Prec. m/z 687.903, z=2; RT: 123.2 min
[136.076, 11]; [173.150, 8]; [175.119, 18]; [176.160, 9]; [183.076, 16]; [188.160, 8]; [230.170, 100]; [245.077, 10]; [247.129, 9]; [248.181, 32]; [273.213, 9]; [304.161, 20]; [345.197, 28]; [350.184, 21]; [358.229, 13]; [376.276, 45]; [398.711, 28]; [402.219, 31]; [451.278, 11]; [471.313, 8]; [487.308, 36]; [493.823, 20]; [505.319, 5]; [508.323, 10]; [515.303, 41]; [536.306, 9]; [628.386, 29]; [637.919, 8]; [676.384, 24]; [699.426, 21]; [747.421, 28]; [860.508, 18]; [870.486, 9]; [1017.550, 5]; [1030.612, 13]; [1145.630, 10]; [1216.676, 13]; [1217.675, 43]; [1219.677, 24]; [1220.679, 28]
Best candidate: (+229.16)-DGLLAGNEK(+229.16) (very high)
PTMs: a TMT 6/10/11-plex tag on the N-terminus and a TMT 6/10/11-plex tag on K9
Elemental formula: C54[13C]8H105N13[15N]2O19
Monoisotopic mass: 1373.7920 Da
Share of listed intensity explained: 52%
Bonds covered: 7 of 8
Source protein: Keratin, type I cytoskeletal 19 (KRT19, P08727)
Fragment matches: 230.170 cleaved tag | 376.276 y1 | 515.303 b3 | 487.308 a3 | 402.219 b2 | 628.386 b4 | 345.197 b1 | 747.421 y5 | 676.384 y4 | 699.426 b5 | 860.508 y6 | 1030.612 y8 | 870.486 b7 | 505.319 y2

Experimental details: Species: Homo sapiens. Sample conditions: material: lung tissue; clinical group: never-smoker lung adenocarcinoma without EGFR or ALK alteration; extract: tryptic peptides, high-pH reversed-phase fraction, global proteome; fraction: 13. Proteins were proteolysed with trypsin. For these measurements the instrument was Q Exactive and fragmentation was done by HCD.